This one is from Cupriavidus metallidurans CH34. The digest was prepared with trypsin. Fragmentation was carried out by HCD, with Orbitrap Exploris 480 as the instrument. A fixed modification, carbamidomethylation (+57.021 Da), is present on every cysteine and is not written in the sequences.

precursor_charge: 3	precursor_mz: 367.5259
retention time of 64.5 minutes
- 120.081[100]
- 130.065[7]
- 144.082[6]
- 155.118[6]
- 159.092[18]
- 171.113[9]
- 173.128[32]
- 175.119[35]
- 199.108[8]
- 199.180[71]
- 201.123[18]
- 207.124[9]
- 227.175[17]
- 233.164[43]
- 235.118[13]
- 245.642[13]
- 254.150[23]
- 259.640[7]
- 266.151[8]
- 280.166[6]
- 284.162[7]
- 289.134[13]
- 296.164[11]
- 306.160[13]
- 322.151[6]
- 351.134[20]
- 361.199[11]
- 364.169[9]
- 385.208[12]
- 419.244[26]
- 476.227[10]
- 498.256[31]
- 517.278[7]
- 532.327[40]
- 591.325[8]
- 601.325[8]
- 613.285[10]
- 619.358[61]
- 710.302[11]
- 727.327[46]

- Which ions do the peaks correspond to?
  175.12 is y1 +R, 361.20 is y2 +W, 498.26 is y3 +H, 613.29 is y4 +D, 727.33 is y5 +N, 364.17 is y5++, 710.30 is y5-NH3, 233.16 is a2, 120.08 is imm. F, 159.09 is imm. W

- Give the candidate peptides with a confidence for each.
  LFINDHWR
Probability correct: 99%

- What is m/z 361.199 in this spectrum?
  The peak at m/z 361.199 belongs to y2, i.e. the last 2 residues (WR), charge 1+.

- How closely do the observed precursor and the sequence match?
  The calculated value is m/z 367.5260, and the resulting error is -0.4 ppm.